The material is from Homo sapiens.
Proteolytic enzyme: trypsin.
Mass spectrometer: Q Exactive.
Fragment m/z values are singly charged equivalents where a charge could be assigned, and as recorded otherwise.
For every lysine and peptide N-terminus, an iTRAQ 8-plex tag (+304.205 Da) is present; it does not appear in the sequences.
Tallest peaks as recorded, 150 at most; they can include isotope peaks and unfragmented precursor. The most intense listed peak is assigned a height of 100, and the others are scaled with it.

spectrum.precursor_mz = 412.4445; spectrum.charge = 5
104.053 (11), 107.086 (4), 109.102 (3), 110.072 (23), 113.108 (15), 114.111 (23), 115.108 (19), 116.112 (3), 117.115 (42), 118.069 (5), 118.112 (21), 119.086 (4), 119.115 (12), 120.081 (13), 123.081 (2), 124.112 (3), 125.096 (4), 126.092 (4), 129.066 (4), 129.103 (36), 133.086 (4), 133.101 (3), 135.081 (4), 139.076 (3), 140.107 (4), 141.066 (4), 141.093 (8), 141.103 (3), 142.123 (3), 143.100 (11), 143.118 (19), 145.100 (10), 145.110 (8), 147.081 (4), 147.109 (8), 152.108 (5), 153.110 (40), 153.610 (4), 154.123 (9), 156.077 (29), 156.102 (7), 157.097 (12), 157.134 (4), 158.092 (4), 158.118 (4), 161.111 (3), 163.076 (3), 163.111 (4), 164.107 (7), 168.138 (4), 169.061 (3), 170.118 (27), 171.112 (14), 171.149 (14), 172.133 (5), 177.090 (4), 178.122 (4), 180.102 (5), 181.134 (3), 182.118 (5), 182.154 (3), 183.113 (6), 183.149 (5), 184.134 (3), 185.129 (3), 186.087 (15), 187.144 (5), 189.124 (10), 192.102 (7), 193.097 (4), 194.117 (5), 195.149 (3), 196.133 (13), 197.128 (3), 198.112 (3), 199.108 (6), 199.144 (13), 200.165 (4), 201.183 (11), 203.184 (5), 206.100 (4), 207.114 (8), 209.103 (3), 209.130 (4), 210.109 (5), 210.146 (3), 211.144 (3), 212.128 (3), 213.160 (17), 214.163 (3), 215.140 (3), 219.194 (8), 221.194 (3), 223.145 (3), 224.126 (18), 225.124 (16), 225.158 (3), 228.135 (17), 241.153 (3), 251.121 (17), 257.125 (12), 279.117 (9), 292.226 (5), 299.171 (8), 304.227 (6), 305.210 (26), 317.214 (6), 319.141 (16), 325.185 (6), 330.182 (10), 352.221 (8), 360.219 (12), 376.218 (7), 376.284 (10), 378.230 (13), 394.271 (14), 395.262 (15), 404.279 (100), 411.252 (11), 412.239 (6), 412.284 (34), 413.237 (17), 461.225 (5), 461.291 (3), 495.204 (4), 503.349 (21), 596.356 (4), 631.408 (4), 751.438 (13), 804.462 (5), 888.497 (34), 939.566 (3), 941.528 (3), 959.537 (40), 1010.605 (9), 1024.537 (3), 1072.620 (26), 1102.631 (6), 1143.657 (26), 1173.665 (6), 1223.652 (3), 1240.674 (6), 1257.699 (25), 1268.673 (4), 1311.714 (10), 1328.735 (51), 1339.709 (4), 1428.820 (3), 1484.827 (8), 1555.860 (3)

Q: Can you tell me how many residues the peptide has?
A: A total of 14 residues.

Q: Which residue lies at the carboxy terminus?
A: Histidine, H.

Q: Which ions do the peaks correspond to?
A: y1 (156.077), y2 (319.141), y3 (751.438), y4 (888.497), y5 (959.537), y6 (1072.620), y7 (1143.657), y8 (1257.699), y9 (1328.735), y11 (1484.827), y12 (1555.860), b1 (404.279), b2 (503.349), b4 (631.408), y8-NH3 (1240.674), y9-NH3 (1311.714), a1 (376.284), VAG internal (228.135), ANA internal (257.125), NAL internal (299.171), AHKY internal (804.462), H immonium (110.072), intact tag (305.210), reporter ion (113.108), reporter ion (114.111), reporter ion (115.108), reporter ion (116.112), reporter ion (117.115), reporter ion (118.112), reporter ion (119.115)

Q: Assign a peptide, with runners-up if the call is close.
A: VVAGVANALAHKYH
Confidence: 99%
Competing matches: -

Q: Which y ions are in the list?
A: y1, y2, y3, y4, y5, y6, y7, y8, y9, y11 and y12.